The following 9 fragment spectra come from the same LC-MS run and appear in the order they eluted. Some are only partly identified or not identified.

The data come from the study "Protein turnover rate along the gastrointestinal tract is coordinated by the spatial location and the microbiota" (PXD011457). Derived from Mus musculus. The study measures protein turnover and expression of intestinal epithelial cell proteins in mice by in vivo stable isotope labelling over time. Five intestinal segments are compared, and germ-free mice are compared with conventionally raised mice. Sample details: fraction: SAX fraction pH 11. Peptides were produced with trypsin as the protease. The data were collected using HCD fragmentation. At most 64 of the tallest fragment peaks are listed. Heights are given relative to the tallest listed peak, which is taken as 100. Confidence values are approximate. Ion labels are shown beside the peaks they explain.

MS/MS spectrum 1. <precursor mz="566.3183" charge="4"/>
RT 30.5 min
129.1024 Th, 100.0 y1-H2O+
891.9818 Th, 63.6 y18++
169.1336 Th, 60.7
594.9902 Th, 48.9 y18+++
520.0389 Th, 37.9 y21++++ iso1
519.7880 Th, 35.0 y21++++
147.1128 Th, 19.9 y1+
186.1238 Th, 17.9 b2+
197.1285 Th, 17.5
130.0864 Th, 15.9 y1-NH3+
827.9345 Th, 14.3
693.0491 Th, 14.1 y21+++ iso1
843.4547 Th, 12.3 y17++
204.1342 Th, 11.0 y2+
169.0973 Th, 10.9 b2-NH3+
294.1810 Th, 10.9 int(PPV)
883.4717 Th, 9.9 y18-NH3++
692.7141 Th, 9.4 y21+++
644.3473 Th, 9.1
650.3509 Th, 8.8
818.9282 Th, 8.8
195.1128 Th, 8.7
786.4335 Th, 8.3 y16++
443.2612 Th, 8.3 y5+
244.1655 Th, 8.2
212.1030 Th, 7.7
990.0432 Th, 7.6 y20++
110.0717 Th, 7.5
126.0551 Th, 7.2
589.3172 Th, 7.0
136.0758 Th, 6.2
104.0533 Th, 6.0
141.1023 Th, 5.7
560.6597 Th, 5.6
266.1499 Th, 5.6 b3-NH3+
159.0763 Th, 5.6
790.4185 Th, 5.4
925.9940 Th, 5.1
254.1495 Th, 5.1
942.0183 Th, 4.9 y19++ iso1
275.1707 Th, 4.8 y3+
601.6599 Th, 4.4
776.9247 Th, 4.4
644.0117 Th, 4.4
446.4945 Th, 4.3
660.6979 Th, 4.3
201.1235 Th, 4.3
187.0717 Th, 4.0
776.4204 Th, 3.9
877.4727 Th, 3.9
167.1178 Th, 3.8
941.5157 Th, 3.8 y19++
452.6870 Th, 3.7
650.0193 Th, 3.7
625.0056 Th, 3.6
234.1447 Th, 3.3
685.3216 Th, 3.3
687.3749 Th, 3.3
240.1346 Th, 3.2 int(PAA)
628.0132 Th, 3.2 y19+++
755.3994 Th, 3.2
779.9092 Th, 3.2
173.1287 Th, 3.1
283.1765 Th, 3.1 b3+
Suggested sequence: GKPPVPNSTVSARGQRSVPAAGK as its M+1 isotope
Assignment confidence: 0.90
PTMs: none
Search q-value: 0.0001
Neutral mass: 2261.244 Da (M+1 peak)

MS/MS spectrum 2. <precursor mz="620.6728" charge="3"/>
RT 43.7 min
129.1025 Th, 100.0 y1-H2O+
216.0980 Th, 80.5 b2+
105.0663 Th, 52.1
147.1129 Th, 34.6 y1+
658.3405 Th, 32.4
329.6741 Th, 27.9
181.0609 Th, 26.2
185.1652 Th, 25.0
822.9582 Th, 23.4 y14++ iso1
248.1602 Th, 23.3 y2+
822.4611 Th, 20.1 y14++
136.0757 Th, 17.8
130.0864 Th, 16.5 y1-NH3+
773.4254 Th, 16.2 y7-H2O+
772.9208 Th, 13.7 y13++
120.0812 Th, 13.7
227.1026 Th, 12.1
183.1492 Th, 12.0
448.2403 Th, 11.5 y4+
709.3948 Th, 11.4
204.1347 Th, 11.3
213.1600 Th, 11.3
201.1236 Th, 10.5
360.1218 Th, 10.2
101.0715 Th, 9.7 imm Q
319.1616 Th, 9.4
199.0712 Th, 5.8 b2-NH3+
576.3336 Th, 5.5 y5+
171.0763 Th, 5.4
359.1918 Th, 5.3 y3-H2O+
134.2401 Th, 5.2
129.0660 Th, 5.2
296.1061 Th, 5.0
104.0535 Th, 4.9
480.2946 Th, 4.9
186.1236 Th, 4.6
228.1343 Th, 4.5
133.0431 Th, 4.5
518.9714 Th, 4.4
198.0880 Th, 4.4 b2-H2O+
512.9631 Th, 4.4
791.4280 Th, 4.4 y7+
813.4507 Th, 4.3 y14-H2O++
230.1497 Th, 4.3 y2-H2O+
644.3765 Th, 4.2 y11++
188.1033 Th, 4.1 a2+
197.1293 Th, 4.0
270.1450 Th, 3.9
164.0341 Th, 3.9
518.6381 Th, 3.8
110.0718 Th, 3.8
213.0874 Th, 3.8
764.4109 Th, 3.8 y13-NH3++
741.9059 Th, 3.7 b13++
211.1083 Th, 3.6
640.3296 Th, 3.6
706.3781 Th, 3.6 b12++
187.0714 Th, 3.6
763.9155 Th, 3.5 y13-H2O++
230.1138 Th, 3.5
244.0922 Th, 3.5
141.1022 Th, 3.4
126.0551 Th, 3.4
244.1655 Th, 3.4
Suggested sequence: SQVQEVRQLSQKAETK as its M+1 isotope
Assignment confidence: 0.99
PTMs: none
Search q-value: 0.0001
Neutral mass: 1858.997 Da (M+1 peak)

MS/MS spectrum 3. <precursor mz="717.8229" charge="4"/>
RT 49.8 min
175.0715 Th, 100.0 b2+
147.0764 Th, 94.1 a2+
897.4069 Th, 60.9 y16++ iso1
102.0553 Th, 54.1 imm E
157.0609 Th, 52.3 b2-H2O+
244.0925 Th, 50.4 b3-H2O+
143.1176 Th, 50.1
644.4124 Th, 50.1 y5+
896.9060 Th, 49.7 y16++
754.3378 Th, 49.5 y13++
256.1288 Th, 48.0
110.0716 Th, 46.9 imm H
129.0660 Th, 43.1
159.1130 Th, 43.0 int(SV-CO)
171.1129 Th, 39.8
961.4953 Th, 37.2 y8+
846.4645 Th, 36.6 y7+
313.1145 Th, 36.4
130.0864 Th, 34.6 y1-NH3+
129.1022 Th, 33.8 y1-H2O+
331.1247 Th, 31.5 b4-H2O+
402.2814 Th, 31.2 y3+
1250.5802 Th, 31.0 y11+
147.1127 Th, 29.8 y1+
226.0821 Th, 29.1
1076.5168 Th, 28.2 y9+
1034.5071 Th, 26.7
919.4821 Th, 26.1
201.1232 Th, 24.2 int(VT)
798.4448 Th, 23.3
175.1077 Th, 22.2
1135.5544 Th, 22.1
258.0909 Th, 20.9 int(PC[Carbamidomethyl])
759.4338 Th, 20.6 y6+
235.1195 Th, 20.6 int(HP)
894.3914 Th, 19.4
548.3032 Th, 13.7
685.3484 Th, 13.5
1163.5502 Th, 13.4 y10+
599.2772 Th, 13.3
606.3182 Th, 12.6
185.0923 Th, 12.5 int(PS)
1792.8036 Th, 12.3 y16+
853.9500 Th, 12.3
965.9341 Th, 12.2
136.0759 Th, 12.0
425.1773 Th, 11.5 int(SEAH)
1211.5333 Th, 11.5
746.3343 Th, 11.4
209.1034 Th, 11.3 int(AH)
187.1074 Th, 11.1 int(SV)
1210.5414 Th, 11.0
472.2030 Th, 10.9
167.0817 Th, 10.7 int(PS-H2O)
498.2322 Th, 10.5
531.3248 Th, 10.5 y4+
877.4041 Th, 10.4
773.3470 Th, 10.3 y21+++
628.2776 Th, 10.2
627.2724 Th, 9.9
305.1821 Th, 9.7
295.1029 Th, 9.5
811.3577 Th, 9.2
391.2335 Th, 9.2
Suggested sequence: SSSSVTTSEAHPSTPC[Carbamidomethyl]SSDDSDLERVK as its M+2 isotope
Assignment confidence: 0.99
PTMs: carbamidomethylation on C16
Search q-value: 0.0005
Neutral mass: 2867.262 Da (M+2 peak)

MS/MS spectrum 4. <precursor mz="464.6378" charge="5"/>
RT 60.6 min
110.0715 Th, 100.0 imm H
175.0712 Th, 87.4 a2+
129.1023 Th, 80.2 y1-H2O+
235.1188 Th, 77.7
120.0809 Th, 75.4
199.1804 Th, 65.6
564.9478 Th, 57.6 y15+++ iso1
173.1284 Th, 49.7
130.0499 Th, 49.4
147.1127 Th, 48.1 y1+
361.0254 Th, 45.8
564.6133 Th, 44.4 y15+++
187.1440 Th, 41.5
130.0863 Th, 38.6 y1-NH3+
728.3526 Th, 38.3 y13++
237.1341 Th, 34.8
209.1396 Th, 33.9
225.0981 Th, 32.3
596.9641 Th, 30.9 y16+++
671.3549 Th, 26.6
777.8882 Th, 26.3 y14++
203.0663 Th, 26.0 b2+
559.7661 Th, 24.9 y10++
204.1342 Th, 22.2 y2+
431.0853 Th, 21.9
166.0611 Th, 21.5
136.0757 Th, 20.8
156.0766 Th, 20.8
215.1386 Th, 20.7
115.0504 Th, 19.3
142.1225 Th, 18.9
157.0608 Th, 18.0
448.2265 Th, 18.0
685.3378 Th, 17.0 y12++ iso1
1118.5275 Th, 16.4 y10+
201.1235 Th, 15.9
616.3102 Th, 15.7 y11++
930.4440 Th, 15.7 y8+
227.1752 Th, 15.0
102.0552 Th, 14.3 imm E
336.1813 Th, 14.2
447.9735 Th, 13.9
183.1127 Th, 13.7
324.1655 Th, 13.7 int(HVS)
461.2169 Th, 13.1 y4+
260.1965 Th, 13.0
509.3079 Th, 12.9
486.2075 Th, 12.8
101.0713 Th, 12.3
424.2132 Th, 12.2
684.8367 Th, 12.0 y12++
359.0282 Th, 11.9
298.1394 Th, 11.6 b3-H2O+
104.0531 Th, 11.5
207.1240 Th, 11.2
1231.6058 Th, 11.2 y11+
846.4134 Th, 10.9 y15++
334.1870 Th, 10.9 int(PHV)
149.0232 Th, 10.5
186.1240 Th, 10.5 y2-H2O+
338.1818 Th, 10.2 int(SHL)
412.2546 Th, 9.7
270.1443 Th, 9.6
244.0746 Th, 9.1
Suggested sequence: DSLITPHVSHLSTPRESPC[Carbamidomethyl]GK as its M+1 isotope
Assignment confidence: 0.99
PTMs: carbamidomethylation on C19
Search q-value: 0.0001
Neutral mass: 2318.153 Da (M+1 peak)

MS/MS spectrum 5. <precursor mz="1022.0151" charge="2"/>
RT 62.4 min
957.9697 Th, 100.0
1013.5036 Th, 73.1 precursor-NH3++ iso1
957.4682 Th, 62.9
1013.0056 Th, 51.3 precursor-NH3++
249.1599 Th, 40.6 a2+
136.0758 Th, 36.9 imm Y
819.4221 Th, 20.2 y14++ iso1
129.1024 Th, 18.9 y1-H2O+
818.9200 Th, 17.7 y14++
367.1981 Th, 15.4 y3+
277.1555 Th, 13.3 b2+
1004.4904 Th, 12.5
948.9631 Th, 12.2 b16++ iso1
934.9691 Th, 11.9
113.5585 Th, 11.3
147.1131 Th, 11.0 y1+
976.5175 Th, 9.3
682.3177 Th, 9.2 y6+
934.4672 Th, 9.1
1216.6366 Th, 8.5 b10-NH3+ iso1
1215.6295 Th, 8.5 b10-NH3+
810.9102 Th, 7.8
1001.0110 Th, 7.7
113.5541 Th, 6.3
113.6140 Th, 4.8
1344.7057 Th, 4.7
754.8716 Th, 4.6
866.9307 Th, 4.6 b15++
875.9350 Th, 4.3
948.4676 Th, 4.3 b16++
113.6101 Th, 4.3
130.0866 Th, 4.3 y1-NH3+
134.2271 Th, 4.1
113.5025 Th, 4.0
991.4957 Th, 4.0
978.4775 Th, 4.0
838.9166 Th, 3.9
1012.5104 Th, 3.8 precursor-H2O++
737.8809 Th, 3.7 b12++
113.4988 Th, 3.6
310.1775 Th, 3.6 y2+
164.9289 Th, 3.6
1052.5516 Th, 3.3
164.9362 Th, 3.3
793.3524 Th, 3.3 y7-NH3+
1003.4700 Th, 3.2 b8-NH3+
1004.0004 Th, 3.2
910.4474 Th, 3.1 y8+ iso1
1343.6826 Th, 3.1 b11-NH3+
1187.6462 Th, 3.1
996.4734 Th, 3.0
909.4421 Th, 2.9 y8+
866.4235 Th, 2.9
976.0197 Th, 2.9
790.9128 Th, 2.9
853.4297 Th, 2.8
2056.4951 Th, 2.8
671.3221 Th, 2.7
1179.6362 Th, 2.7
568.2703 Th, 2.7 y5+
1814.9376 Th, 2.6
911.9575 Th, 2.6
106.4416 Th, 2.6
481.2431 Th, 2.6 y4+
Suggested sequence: YIEAC[Carbamidomethyl]ARRIVQNSNGYK as its M+1 isotope
Assignment confidence: 0.99
PTMs: carbamidomethylation on C5
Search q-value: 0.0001
Neutral mass: 2042.016 Da (M+1 peak)

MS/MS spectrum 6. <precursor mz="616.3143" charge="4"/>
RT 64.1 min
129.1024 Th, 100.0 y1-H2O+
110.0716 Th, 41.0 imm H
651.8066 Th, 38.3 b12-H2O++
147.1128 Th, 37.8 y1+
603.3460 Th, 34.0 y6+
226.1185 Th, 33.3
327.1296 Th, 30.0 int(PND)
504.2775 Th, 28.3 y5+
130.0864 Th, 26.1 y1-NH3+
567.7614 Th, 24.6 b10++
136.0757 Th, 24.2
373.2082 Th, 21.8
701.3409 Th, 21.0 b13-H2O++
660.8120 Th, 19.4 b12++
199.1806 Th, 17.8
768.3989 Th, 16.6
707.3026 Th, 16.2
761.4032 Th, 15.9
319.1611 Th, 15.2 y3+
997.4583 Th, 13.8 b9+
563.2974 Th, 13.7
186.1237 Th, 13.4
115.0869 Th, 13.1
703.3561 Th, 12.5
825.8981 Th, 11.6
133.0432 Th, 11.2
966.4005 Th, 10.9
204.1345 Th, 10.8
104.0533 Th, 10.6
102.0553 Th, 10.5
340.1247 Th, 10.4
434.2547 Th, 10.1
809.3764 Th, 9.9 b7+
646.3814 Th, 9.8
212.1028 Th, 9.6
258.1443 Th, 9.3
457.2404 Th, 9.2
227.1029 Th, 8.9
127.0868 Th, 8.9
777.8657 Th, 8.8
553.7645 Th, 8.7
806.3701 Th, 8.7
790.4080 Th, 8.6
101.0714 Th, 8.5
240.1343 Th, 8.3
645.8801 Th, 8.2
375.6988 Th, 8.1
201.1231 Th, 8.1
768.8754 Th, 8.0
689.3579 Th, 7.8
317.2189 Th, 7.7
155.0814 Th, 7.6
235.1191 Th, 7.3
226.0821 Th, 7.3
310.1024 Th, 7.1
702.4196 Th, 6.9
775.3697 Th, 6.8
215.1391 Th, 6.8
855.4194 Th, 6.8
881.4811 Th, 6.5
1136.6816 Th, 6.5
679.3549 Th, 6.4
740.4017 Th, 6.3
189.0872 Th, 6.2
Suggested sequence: TTRTFSDSTHVSVPNDIVGKGDK as its M+1 isotope
Assignment confidence: 0.90
PTMs: none
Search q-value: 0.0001
Neutral mass: 2461.228 Da (M+1 peak)

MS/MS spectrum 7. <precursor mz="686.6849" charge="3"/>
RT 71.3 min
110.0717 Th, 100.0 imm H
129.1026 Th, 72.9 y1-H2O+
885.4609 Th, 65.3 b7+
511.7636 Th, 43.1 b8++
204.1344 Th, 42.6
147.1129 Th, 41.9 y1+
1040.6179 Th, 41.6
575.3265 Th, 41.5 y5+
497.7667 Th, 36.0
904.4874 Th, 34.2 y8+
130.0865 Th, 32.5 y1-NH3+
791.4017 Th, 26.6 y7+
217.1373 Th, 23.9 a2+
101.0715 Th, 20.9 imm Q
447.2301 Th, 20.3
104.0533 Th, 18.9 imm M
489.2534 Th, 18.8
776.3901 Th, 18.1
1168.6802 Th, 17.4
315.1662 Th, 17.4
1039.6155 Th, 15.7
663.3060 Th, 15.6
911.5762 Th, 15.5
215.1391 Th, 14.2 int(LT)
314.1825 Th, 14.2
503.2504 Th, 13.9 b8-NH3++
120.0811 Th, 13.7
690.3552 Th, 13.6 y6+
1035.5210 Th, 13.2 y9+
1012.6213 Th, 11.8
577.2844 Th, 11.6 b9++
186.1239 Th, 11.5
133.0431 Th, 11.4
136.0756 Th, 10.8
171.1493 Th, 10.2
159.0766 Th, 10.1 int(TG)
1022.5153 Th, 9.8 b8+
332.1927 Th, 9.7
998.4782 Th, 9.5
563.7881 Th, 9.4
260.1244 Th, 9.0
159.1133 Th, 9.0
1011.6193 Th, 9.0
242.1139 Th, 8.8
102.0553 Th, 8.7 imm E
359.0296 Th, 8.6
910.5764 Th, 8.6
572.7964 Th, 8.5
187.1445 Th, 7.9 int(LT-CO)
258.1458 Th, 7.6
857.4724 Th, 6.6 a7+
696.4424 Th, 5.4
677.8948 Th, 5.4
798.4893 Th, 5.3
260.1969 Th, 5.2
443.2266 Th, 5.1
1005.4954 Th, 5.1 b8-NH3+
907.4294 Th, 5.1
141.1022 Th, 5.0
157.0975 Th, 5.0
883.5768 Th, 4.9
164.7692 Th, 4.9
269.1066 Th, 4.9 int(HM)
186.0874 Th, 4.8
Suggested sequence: MLQRELNHMLTDTGNRK as its M+1 isotope
Assignment confidence: 0.90
PTMs: none
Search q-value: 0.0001
Neutral mass: 2057.033 Da (M+1 peak)

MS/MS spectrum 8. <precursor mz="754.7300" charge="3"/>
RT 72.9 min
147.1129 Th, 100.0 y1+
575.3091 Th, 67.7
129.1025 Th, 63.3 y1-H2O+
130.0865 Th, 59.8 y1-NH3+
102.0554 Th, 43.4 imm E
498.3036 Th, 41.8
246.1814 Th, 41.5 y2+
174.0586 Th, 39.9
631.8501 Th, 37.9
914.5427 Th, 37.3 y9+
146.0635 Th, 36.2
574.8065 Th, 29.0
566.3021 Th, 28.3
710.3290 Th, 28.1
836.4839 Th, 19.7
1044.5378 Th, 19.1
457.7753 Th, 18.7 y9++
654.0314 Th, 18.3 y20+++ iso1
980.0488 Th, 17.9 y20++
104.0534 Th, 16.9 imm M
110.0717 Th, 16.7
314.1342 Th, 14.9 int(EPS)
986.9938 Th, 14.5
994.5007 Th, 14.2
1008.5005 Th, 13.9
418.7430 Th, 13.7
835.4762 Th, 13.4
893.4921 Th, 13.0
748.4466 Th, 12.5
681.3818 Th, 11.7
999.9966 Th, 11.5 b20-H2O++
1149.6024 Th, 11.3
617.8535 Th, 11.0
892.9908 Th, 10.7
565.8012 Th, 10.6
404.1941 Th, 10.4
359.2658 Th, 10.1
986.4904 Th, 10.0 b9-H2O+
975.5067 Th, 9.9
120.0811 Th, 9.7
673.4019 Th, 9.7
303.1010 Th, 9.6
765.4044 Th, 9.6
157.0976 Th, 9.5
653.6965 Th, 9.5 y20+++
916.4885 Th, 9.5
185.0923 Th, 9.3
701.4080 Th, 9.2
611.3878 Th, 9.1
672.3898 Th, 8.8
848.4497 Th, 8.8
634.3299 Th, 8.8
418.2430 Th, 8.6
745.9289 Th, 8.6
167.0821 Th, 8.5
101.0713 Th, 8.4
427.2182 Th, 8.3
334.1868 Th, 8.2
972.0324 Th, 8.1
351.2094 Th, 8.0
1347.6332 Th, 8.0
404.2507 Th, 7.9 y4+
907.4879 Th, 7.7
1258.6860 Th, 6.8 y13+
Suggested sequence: [Carbamyl]-MEPPRGPPVSGAEPSRAVGTVK
Assignment confidence: 0.35
Neutral mass: 2261.168 Da

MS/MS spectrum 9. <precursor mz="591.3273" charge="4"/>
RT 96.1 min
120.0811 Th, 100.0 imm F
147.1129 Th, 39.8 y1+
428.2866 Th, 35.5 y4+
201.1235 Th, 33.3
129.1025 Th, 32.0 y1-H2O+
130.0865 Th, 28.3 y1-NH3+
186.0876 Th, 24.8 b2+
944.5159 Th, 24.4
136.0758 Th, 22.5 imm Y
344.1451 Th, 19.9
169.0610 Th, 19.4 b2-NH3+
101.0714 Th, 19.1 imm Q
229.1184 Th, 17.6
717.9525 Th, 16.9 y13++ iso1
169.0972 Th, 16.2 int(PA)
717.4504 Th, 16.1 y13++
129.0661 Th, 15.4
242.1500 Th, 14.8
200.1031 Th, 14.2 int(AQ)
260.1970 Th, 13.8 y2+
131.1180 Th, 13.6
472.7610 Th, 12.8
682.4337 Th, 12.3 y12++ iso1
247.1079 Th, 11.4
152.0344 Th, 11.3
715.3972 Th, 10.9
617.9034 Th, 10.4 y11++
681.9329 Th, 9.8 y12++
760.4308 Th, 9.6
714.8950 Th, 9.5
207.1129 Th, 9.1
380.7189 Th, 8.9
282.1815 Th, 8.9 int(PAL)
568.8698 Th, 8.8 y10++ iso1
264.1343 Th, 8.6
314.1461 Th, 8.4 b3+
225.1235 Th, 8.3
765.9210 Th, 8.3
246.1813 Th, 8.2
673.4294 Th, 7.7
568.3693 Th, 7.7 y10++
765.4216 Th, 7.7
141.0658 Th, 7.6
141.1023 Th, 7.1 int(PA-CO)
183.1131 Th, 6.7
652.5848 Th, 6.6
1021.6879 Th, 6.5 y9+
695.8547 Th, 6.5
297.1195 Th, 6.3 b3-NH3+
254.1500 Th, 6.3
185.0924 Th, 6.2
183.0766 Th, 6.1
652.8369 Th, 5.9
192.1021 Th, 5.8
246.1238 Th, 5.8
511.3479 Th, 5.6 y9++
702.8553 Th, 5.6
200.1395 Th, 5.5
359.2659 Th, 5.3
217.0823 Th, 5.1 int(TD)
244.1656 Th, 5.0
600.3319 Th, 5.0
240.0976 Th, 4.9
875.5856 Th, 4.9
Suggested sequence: GQQYTDSFAQVNPLRKVPALK as its M+2 isotope
Assignment confidence: 0.99
PTMs: none
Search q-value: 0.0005
Neutral mass: 2361.280 Da (M+2 peak)